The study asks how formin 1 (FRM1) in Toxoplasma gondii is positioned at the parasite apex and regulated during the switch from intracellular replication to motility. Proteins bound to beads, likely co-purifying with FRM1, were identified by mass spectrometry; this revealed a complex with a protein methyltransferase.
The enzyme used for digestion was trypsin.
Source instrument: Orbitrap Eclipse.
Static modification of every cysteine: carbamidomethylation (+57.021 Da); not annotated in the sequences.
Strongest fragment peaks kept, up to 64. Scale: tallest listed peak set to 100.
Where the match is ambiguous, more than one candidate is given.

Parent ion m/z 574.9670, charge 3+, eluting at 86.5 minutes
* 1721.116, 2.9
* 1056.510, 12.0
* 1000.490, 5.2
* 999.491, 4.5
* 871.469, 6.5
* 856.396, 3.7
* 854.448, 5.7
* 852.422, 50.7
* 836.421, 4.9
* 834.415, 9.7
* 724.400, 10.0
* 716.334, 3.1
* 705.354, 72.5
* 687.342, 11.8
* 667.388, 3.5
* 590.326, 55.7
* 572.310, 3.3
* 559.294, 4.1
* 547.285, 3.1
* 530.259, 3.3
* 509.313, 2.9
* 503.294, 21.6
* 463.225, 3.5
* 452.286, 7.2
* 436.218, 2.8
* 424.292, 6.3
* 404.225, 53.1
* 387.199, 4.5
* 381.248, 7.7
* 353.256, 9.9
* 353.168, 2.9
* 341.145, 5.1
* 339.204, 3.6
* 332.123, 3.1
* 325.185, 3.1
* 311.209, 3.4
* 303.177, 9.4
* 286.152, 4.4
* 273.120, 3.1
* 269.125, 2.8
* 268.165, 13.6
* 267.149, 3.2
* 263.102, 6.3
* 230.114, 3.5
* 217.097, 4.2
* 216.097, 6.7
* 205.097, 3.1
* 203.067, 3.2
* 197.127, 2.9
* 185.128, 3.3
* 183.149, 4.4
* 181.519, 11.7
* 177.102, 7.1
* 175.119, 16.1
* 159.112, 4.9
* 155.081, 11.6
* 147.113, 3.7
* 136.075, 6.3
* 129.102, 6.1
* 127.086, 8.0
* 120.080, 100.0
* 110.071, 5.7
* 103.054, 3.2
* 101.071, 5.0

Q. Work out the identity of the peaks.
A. imm Q 101.071, imm F 120.080, a2 127.086, b2 155.081, y1 175.119, internal-GF-CO 177.102, internal-LA 185.128, internal-DS 203.067, internal-GF 205.097, internal-SQ 216.097, internal-TQ 230.114, internal-FD 263.102, b3 268.165, internal-SQG 273.120, y2-NH3 286.152, y2 303.177, a4 353.256, b4 381.248, y3-NH3 387.199, y3 404.225, a5 424.292, b5 452.286, y4 503.294, y5-H2O 572.310, y5 590.326, y6-H2O 687.342, y6 705.354, b8 724.400, y7-H2O 834.415, y7 852.422, b9-NH3 854.448, b9 871.469, y8 999.491, y8 isotope 1000.490, y9 1056.510

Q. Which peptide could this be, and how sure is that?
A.
1. GPLLASQGFFDSVTQR - 99%

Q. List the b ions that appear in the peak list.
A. b2, b3, b4, b5, b8 and b9.

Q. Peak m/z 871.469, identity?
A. m/z 871.469 represents b9, namely the first 9 residues (GPLLASQGF), charge 1+.

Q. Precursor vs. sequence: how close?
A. The calculated m/z equals 574.9652; accordingly, the error equals +3.2 ppm.